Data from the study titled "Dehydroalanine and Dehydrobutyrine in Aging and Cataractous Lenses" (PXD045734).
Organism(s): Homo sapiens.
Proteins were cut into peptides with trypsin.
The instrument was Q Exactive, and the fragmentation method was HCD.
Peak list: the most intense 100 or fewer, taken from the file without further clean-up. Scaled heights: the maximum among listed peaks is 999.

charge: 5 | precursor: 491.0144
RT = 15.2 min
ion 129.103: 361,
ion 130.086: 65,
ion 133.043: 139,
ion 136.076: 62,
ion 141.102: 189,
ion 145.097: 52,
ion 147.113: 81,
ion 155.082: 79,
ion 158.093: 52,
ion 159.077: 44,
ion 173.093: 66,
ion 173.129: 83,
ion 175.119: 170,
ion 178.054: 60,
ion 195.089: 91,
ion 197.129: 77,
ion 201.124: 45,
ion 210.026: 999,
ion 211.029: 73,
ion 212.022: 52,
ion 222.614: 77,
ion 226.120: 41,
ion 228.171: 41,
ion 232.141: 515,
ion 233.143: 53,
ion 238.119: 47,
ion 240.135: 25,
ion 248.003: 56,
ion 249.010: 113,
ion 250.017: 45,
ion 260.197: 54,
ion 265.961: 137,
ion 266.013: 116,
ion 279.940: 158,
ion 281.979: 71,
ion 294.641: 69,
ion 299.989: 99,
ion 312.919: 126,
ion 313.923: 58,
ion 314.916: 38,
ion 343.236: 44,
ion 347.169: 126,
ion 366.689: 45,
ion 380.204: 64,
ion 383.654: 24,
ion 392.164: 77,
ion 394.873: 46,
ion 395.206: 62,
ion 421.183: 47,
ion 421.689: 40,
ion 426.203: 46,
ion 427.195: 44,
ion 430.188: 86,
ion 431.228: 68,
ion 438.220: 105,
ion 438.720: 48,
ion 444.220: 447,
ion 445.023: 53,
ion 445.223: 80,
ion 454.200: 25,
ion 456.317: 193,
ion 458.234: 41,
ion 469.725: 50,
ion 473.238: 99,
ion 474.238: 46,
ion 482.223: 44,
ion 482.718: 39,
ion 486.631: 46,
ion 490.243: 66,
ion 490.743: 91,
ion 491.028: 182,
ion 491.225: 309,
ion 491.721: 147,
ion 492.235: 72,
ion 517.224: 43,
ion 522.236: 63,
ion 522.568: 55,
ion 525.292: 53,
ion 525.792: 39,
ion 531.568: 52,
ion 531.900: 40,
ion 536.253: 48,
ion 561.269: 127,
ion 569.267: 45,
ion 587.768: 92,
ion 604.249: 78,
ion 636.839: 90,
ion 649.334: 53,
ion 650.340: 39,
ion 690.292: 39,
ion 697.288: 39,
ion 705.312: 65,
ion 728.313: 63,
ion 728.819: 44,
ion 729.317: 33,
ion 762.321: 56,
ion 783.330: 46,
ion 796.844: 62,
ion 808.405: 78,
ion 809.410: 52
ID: KGH(cam)C(cam)QDINEC(cam)RHPGTC(cam)PDGR
Probability: 70%
Also possible: (cam)-KGHC(cam)QDINEC(cam)RHPGTC(cam)PDGR, 15%
From protein: Latent-transforming growth factor beta-binding protein 2 (LTBP2, Q14767) | Residues: 965-984 | Precursor neutral mass: 2450.036 Da
Annotation for the first candidate: 133.043 -> immonium C(cam); 158.093 -> y1-NH3; 175.119 -> y1; 222.614 -> y4 2+; 232.141 -> y2; 233.143 -> y2 M+1; 347.169 -> y3; 380.204 -> b3; 383.654 -> b6-NH3 2+; 392.164 -> b6 2+; 421.183 -> y8-H2O 2+; 421.689 -> y8-H2O 2+ M+1; 427.195 -> y4-NH3; 430.188 -> y8 2+; 444.220 -> y4; 445.223 -> y4 M+1; 454.200 -> int C(cam)RH; 531.568 -> b12 3+; 531.900 -> b12 3+ M+1; 604.249 -> y5; 728.313 -> b11 2+; 728.819 -> b11 2+ M+1; 729.317 -> b11 2+ M+2; 762.321 -> y7; 783.330 -> b6; 796.844 -> b12 2+